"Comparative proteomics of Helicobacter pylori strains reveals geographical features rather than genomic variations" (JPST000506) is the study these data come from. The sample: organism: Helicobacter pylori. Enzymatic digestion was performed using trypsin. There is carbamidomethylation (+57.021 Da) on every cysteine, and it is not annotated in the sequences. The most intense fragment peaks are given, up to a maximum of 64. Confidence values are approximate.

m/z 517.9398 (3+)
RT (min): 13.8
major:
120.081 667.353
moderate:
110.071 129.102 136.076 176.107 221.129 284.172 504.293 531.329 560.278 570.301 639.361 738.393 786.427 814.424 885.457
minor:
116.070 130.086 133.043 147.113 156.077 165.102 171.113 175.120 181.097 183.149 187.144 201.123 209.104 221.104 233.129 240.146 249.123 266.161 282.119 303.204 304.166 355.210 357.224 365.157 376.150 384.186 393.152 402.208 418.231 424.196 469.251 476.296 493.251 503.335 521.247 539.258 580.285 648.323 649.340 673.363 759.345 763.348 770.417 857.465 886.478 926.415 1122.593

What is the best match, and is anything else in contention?
RSIFYFAPTNAHK
Reliability: 99%
Alternative assignments: none

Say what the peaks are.
ion	m/z
y1	147.113
y2	284.172
y3	355.210
y4	469.251
y5	570.301
y7	738.393
b3	357.224
b4	504.293
b5	667.353
b6	814.424
b7	885.457
y1-H2O	129.102
y1-NH3	130.086
y2-H2O	266.161
b5-H2O	649.340
a4	476.296
a5	639.361
a6	786.427
a7	857.465
internal-SI	201.123
internal-AH	209.104
internal-APTN	384.186
internal-TNAH	424.196
internal-PTNAH	521.247
imm(H)	110.071
imm(F)	120.081
imm(Y)	136.076

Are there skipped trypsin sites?
1 altogether: after R1.

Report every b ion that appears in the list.
b3, b4, b5, b6 and b7.